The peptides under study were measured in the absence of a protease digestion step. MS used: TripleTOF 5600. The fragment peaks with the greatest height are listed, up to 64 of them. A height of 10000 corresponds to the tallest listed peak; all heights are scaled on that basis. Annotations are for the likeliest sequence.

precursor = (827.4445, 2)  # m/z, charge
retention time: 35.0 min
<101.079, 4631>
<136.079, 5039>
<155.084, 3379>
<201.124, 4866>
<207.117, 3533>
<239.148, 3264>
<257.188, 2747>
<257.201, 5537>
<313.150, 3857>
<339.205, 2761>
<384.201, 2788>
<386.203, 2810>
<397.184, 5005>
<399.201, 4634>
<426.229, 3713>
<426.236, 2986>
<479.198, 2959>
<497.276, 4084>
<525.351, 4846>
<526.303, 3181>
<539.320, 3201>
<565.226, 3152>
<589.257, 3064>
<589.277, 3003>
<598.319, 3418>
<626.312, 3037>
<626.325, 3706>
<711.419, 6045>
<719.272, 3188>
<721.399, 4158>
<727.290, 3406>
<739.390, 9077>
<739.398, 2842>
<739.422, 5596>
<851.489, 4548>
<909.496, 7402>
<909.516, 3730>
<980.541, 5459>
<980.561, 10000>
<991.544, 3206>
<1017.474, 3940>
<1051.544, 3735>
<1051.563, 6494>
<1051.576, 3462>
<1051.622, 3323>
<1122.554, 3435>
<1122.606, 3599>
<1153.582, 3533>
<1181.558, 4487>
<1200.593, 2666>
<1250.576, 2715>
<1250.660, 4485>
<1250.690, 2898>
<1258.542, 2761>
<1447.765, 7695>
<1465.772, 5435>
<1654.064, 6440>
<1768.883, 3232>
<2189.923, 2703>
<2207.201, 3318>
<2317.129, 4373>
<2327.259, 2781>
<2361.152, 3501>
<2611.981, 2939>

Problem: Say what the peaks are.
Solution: 426.236 is b4, 539.320 is b5 +L, 739.398 is b7 +AE, 909.496 is b9 +IG, 980.541 is b10 +A, 1051.576 is b11 +A, 1122.606 is b12 +A, 1250.660 is b13 +Q, 1465.772 is b15 +QS, 386.203 is y4-H2O, 721.399 is b7-H2O, 1447.765 is b15-H2O, 313.150 is int(PSQ), 399.201 is int(AAQQ), 626.312 is int(PSQLAE)

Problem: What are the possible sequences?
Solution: LPSQLAEIGAAAQQSLG
Estimated confidence: 98%

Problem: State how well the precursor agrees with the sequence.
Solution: The theoretical m/z is 827.4440, which gives an error of +0.7 ppm.

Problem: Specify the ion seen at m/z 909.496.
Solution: m/z 909.496 = b9; the first 9 residues (LPSQLAEIG), charge 1+.